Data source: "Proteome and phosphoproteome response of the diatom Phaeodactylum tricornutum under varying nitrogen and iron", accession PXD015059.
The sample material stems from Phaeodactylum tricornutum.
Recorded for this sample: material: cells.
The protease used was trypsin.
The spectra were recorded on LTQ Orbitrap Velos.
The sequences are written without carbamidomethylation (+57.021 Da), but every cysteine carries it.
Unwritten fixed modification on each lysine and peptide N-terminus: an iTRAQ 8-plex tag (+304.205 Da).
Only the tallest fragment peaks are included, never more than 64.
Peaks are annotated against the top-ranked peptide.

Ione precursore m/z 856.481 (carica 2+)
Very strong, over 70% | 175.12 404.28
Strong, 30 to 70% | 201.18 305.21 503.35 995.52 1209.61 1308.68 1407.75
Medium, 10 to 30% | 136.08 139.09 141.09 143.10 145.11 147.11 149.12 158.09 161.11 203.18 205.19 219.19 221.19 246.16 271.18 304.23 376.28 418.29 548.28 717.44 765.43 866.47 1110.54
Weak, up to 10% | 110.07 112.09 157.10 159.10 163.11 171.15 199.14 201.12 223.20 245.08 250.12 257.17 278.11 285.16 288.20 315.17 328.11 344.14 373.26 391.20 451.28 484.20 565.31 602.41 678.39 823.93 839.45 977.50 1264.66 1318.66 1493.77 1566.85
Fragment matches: 112.09 [imm. R-NH3], 136.08 [imm. Y], 158.09 [y1-NH3], 171.15 [int. VV-CO], 175.12 [y1], 199.14 [int. VV], 201.12 [int. SL], 245.08 [int. DE], 250.12 [int. NY-CO], 271.18 [y2-NH3], 278.11 [int. NY], 288.20 [y2], 315.17 [int. SLN], 344.14 [int. VDE], 391.20 [int. LNY], 404.28 [b1], 503.35 [b2], 548.28 [y4-NH3], 565.31 [y4], 602.41 [b3], 678.39 [y5], 717.44 [b4], 765.43 [y6], 866.47 [y7], 977.50 [y8-H2O], 995.52 [y8], 1110.54 [y9], 1209.61 [y10], 1308.68 [y11]
Putative peptide: VVVDETSLNYIR (0.99)
Modifications: only the fixed ones
Molecular formula: C69[13C]7H126N19[15N]O24
Share of listed intensity explained: 54%
Bonds covered: 10 of 11
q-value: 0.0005
Neutral mass: 1710.947 Da
Stretches of unproven order: N9-Y10